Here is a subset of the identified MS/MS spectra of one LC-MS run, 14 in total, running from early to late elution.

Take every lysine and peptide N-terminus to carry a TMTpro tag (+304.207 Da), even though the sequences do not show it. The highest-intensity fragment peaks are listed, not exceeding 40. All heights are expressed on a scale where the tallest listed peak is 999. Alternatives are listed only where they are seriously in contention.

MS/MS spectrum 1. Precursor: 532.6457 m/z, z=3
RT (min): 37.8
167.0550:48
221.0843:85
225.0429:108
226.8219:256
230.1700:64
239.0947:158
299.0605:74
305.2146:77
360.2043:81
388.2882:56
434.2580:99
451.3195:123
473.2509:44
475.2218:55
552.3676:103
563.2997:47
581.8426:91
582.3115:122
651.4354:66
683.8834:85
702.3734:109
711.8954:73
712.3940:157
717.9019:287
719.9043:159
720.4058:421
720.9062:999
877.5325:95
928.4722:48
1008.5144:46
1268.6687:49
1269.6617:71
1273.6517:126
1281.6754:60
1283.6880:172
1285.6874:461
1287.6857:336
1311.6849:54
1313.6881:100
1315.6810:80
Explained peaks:
  451.3195 y1 +K
  552.3676 y2 +T
  651.4354 y3 +V
  877.5325 y5 +PE
  581.8426 y7^2+ +ER
  434.2580 b1 +E
  563.2997 b2 +E
  360.2043 b3^2+ +R
  473.2509 b5^2+ +PE
  702.3734 b3-NH3
  928.4722 b5-NH3
  305.2146 intact tag
Proposed peptide: EERPEVTK
Confidence in the match: confident, 99%

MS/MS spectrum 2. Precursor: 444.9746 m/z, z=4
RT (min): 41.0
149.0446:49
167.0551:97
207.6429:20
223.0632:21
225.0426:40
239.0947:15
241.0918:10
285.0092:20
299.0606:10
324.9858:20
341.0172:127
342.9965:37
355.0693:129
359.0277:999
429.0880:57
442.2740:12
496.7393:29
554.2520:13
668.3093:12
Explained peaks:
  496.7393 y8^2+
  554.2520 y9^2+ +D
  668.3093 y11^2+ +EV
  442.2740 b1 +H
Proposed peptide: HEVDFPRDNGMR
Confidence in the match: fairly confident, 90%

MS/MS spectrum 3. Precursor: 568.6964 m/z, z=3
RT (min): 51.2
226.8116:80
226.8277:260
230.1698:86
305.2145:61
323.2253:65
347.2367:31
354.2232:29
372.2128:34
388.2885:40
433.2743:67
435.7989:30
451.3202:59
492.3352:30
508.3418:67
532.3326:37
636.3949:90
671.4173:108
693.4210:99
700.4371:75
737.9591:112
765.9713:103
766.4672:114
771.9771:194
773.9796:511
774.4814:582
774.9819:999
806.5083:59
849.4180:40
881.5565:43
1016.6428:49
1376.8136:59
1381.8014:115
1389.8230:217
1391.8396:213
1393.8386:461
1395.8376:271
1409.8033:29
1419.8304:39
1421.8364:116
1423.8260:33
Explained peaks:
  451.3202 y1 +K
  508.3418 y2 +G
  636.3949 y3 +Q
  693.4210 y4 +G
  806.5083 y5 +I
  1016.6428 y7 +PL
  433.2743 b1 +Q
  671.4173 b3-NH3
  881.5565 b5-NH3
  305.2145 intact tag
Proposed peptide: QVRPLIGQGK
Confidence in the match: fairly confident, 90%

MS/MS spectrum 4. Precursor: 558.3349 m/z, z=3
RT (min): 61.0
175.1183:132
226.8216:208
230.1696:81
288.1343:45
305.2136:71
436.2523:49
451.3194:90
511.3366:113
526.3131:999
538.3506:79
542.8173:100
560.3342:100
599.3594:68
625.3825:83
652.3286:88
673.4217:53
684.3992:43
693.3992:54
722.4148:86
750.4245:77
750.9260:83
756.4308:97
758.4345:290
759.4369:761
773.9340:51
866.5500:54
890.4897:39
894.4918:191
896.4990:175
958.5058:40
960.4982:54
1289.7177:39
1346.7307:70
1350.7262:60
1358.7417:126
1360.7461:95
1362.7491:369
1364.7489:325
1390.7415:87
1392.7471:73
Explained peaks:
  175.1183 y1 +R
  511.3366 y6^2+
  436.2523 b1 +M
  652.3286 b3 +TD
  542.8173 b4^2+ +K
  599.3594 b5^2+ +L
  693.3992 b7^2+ +TS
  560.3342 y7-NH3^2+
  684.3992 b7-H2O^2+
  305.2136 intact tag
Proposed peptide: MTDKLTSLR
Confidence in the match: fairly confident, 90%

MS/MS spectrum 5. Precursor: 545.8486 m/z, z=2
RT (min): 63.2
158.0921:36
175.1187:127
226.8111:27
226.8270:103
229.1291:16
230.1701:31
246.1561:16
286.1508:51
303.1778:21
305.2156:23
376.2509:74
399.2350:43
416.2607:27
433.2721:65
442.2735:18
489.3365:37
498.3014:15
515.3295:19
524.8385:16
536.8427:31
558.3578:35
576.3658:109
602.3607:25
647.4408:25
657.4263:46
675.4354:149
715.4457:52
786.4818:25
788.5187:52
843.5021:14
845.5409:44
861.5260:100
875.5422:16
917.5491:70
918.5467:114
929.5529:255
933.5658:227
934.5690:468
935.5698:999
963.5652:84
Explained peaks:
  175.1187 y1 +R
  246.1561 y2 +A
  303.1778 y3 +G
  416.2607 y4 +L
  515.3295 y5 +V
  602.3607 y6 +S
  715.4457 y7 +L
  376.2509 b1 +A
  489.3365 b2 +L
  576.3658 b3 +S
  675.4354 b4 +V
  788.5187 b5 +L
  845.5409 b6 +G
  158.0921 y1-NH3
  229.1291 y2-NH3
  286.1508 y3-NH3
  399.2350 y4-NH3
  498.3014 y5-NH3
  558.3578 b3-H2O
  657.4263 b4-H2O
  647.4408 a4
  536.8427 precursor-H2O^2+
  305.2156 intact tag
Proposed peptide: ALSVLGAR
Confidence in the match: confident, 99%

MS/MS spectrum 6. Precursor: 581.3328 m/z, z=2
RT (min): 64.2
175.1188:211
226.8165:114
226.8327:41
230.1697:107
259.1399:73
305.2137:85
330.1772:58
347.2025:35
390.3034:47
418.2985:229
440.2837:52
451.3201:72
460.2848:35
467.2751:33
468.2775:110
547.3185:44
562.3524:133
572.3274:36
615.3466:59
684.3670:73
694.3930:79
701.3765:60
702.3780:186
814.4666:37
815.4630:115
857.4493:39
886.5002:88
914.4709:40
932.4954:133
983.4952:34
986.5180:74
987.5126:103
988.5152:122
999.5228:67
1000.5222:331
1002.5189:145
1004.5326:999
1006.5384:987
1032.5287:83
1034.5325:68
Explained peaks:
  175.1188 y1 +R
  347.2025 y3 +AT
  460.2848 y4 +L
  547.3185 y5 +S
  694.3930 y6 +F
  468.2775 b1 +Y
  615.3466 b2 +F
  702.3780 b3 +S
  815.4630 b4 +L
  886.5002 b5 +A
  259.1399 y2-NH3
  330.1772 y3-NH3
  684.3670 b3-H2O
  440.2837 a1
  572.3274 precursor-H2O^2+
  305.2137 intact tag
Proposed peptide: YFSLATR
Confidence in the match: confident, 99%

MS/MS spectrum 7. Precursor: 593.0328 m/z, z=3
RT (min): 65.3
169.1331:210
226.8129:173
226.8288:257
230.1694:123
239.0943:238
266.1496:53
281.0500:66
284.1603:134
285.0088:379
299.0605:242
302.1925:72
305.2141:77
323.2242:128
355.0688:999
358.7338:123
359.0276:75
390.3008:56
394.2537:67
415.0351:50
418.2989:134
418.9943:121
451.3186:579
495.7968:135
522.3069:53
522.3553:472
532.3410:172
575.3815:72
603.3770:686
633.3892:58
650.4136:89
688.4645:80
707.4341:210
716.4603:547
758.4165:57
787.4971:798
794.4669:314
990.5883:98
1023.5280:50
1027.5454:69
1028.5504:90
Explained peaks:
  451.3186 y1 +K
  522.3553 y2 +A
  650.4136 y3 +Q
  707.4341 y4 +G
  794.4669 y5 +S
  990.5883 y7 +PV
  495.7968 y7^2+
  418.2989 b1 +I
  532.3410 b2 +N
  603.3770 b3 +A
  716.4603 b4 +L
  787.4971 b5 +A
  633.3892 y3-NH3
  522.3069 y8-H2O^2+
  390.3008 a1
  575.3815 a3
  688.4645 a4
  266.1496 internal PVS-H2O
  284.1603 internal PVS
  305.2141 intact tag
Proposed peptide: INALAPVSGQAK
Confidence in the match: confident, 99%

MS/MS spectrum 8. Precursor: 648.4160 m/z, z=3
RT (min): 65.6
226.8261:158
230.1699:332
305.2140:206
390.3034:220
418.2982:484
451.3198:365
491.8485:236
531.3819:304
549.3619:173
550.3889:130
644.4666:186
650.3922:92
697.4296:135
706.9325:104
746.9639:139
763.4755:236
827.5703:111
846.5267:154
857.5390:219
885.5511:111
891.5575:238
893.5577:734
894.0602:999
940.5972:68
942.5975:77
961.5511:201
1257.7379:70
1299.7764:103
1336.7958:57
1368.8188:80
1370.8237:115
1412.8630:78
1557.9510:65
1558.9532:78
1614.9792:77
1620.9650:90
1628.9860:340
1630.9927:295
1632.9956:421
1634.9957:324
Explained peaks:
  451.3198 y1 +K
  550.3889 y2 +V
  491.8485 y3^2+ +K
  549.3619 y4^2+ +D
  1299.7764 y6 +SD
  650.3922 y6^2+
  1412.8630 y7 +L
  706.9325 y7^2+
  763.4755 y8^2+ +I
  418.2982 b1 +I
  531.3819 b2 +I
  644.4666 b3 +L
  846.5267 b5 +SD
  961.5511 b6 +D
  697.4296 b7^2+ +K
  746.9639 b8^2+ +V
  390.3034 a1
  305.2140 intact tag
Proposed peptide: IILSDDKVK
Confidence in the match: confident, 99%

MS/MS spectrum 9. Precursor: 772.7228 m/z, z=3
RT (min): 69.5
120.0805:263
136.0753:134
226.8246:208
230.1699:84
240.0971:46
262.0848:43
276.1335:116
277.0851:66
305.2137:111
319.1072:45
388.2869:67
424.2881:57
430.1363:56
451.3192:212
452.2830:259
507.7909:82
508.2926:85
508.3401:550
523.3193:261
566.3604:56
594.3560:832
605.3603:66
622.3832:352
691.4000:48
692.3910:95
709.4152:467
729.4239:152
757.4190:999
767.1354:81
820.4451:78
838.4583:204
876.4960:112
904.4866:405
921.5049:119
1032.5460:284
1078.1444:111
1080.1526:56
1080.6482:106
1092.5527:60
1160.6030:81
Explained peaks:
  451.3192 y1 +K
  508.3401 y2 +G
  622.3832 y3 +N
  709.4152 y4 +S
  838.4583 y5 +E
  452.2830 b1 +F
  523.3193 b2 +A
  594.3560 b3 +A
  757.4190 b4 +Y
  904.4866 b5 +F
  1032.5460 b6 +Q
  1160.6030 b7 +Q
  605.3603 y3-NH3
  691.4000 y4-H2O
  692.3910 y4-NH3
  820.4451 y5-H2O
  1092.5527 y8-CH4SO
  424.2881 a1
  566.3604 a3
  729.4239 a4
  876.4960 a5
  262.0848 internal NM(+15.99)
  276.1335 internal FQ
  277.0851 internal M(+15.99)E
  319.1072 internal GNM(+15.99)
  120.0805 imm(F)
  136.0753 imm(Y)
  305.2137 intact tag
Proposed peptide: FAAYFQQGNM(+15.99)ESNGK
Confidence in the match: confident, 99%

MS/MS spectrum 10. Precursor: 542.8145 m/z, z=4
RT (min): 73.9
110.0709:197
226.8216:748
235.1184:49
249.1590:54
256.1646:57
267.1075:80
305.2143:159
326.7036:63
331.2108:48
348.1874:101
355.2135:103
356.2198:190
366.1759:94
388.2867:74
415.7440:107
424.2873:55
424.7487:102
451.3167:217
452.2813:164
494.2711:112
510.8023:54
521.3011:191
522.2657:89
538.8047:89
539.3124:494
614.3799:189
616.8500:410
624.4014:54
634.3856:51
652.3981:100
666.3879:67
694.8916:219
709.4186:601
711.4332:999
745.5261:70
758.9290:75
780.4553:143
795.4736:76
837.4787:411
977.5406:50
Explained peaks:
  451.3167 y1 +K
  614.3799 y2 +Y
  711.4332 y3 +P
  356.2198 y3^2+
  424.7487 y4^2+ +H
  977.5406 y5 +E
  538.8047 y6^2+ +V
  616.8500 y8^2+ +GV
  666.3879 y9^2+ +V
  694.8916 y10^2+ +G
  758.9290 y12^2+ +GA
  452.2813 b1 +F
  539.3124 b2 +S
  652.3981 b3 +L
  709.4186 b4 +G
  780.4553 b5 +A
  837.4787 b6 +G
  521.3011 b2-H2O
  634.3856 b3-H2O
  424.2873 a1
  624.4014 a3
  235.1184 internal HP
  256.1646 internal VGV
  267.1075 internal EH
  366.1759 internal VEH
  110.0709 imm(H)
  305.2143 intact tag
Proposed peptide: FSLGAGVGVVEHPYK
Confidence in the match: confident, 99%

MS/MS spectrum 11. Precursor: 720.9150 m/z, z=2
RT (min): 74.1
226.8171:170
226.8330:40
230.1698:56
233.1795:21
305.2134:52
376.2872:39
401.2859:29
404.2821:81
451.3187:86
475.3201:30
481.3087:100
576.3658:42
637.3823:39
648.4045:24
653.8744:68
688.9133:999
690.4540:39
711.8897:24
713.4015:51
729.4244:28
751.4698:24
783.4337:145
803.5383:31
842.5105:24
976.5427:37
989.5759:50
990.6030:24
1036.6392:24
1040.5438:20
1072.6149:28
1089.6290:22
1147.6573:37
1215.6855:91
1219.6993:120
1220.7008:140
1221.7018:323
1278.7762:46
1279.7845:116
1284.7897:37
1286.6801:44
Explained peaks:
  401.2859 y3 +IIR
  729.4244 y6 +AQE
  842.5105 y7 +L
  989.5759 y8 +F
  783.4337 b4
  1040.5438 b6 +QE
  648.4045 b3-CH4SO
  976.5427 b6-CH4SO
  1089.6290 b7-CH4SO
  688.9133 precursor-CH4SO^2+
  305.2134 intact tag
Proposed peptide: M(+15.99)FLAQEIIR
Confidence in the match: fairly confident, 90%

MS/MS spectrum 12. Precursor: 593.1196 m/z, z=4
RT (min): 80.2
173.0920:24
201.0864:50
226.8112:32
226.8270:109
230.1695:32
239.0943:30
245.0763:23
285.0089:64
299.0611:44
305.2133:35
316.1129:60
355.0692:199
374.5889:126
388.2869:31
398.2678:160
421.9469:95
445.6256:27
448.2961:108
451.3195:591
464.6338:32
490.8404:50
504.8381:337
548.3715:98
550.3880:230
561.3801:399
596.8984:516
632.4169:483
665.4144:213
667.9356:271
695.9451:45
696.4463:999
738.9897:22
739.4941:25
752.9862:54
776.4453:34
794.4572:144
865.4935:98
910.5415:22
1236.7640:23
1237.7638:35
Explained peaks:
  451.3195 y1 +K
  550.3880 y2 +V
  665.4144 y3 +D
  794.4572 y4 +E
  865.4935 y5 +A
  448.2961 b3^2+ +SKA
  504.8381 b4^2+ +I
  561.3801 b5^2+ +L
  596.8984 b6^2+ +A
  632.4169 b7^2+ +A
  667.9356 b8^2+ +A
  696.4463 b9^2+ +G
  752.9862 b10^2+ +I
  910.5415 b13^2+ +AED
  776.4453 y4-H2O
  173.0920 internal AE-CO
  201.0864 internal AE
  245.0763 internal ED
  316.1129 internal AED
  305.2133 intact tag
Proposed peptide: SKAILAAAGIAEDVK
Confidence in the match: confident, 99%

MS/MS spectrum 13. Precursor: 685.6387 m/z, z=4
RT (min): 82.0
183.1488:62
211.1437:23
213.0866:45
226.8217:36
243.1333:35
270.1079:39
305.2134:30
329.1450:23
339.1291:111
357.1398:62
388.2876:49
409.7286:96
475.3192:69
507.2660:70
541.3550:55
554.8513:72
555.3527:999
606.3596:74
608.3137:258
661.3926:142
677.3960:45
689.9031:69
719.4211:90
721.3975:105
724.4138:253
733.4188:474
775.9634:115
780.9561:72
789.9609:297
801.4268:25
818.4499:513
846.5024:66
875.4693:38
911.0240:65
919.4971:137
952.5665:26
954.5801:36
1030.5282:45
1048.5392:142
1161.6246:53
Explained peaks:
  507.2660 y4
  608.3137 y5 +T
  721.3975 y6 +I
  818.4499 y7 +P
  409.7286 y7^2+
  919.4971 y8 +T
  1048.5392 y9 +E
  1161.6246 y10 +I
  475.3192 b2 +GL
  606.3596 b3 +M
  677.3960 b4 +A
  555.3527 b5^2+ +K
  661.3926 b7^2+ +PD
  689.9031 b8^2+ +G
  733.4188 b9^2+ +S
  789.9609 b10^2+ +I
  846.5024 b11^2+ +I
  911.0240 b12^2+ +E
  801.4268 y7-NH3
  1030.5282 y9-H2O
  724.4138 b9-H2O^2+
  780.9561 b10-H2O^2+
  183.1488 internal PI-CO
  211.1437 internal PI
  213.0866 internal PD
  243.1333 internal IE
  270.1079 internal PDG
  357.1398 internal PDGS
  305.2134 intact tag
Proposed peptide: GLMAKPDGSIIETPITANFR
Confidence in the match: confident, 99%

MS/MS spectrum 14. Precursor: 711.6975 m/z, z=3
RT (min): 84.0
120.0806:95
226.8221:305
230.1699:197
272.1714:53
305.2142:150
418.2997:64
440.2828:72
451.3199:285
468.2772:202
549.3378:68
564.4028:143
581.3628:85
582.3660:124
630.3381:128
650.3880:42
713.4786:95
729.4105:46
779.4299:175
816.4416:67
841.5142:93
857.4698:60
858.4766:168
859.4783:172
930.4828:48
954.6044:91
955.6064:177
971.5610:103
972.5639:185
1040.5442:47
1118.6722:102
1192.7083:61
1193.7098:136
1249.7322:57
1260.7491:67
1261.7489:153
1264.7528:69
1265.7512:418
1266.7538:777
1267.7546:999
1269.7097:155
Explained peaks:
  272.1714 y2 +PR
  630.3381 y5 +MQV
  729.4105 y6 +V
  816.4416 y7 +S
  930.4828 y8 +N
  418.2997 b1 +L
  549.3378 b2 +M
  650.3880 b3 +T
  779.4299 b4 +E
  1040.5442 b6 +FN
  120.0806 imm(F)
  305.2142 intact tag
Proposed peptide: LMTEFNYNSVMQVPR
Confidence in the match: fairly confident, 90%

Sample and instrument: The digesting enzyme was trypsin. The mass spectrometer used for acquisition was Orbitrap Fusion Lumos.